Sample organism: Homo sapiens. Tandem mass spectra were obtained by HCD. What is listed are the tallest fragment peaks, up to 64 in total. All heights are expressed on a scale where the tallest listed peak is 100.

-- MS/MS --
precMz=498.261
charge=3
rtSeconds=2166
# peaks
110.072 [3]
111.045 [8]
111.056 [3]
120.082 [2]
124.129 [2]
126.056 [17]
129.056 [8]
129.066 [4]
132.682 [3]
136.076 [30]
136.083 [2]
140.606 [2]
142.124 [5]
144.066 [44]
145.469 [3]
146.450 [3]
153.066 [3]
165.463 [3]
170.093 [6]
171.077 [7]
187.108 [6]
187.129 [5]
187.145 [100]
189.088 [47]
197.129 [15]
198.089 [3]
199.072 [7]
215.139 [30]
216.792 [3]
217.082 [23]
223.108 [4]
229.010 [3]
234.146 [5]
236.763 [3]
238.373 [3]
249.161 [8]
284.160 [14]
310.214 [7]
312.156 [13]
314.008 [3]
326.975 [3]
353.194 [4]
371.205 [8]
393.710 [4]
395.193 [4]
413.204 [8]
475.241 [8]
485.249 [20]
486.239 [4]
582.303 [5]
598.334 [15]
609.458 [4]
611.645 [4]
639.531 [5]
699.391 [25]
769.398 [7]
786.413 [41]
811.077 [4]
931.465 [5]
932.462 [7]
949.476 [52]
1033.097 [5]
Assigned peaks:
mz,ion
234.146,y2
371.205,y3
485.249,y4
598.334,y5
786.413,y7
393.710,y7(2+)
949.476,y8
475.241,y8(2+)
582.303,y10(2+)
217.082,b2
353.194,y3-18
931.465,y8-18
199.072,b2-18
312.156,b3-18
413.204,b4-18
189.088,a2
187.145,int(TI-28)
197.129,int(TI-18)
215.139,int(TI)
110.072,imm. H
136.076,imm. Y
Rank 1: DTITIYSTINHSK (very high)
Mods: none | Calculated monoisotopic mass: 1491.7569 Da | Explained intensity: 63% | Protein: SLAM family member 6 (SLAMF6, Q96DU3) | Observed mass: 1491.761 Da